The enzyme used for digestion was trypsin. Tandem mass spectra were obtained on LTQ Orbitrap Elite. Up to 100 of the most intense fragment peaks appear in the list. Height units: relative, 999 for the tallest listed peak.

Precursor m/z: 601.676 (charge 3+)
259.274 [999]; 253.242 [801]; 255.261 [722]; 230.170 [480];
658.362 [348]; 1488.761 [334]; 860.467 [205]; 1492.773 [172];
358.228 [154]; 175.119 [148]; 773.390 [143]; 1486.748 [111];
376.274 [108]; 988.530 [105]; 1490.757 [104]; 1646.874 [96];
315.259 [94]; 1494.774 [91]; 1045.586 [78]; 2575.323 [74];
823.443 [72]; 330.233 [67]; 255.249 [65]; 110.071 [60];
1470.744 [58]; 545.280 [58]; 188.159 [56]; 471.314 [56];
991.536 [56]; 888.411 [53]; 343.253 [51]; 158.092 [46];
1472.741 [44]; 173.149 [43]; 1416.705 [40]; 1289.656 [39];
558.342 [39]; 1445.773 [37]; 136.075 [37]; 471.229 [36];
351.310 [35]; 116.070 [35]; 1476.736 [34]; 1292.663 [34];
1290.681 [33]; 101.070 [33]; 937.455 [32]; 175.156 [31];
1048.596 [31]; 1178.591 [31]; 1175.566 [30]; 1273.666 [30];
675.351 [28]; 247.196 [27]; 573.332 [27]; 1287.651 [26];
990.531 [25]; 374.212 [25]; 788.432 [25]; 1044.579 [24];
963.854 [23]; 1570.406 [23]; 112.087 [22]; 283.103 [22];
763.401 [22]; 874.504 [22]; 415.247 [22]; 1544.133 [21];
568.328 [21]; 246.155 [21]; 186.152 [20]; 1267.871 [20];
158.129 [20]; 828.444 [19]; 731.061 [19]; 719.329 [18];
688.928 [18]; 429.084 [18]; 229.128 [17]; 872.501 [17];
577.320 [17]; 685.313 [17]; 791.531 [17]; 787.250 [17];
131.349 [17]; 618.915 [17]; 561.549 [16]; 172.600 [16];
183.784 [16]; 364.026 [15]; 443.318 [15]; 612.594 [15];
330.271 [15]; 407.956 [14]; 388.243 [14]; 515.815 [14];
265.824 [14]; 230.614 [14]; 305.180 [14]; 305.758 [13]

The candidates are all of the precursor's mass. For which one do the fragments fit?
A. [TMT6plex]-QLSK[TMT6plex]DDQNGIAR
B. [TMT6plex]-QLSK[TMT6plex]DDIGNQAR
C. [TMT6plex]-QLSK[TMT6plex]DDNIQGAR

It is B, [TMT6plex]-QLSK[TMT6plex]DDIGNQAR.

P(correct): 0.99
Fragment assignments: 101.070 is imm(Q), 112.087 is imm(R-NH3), 158.092 is y1-NH3, 175.119 is y1, 229.128 is y2-NH3, 230.170 is tag ion, 246.155 is y2, 330.233 is a1, 358.228 is b1, 374.212 is y3, 443.318 is a2, 471.229 is y4-NH3, 471.314 is b2, 515.815 is b5++, 545.280 is y5, 558.342 is b3, 573.332 is b6++, 658.362 is y6, 773.390 is y7, 888.411 is y8, 1445.773 is y11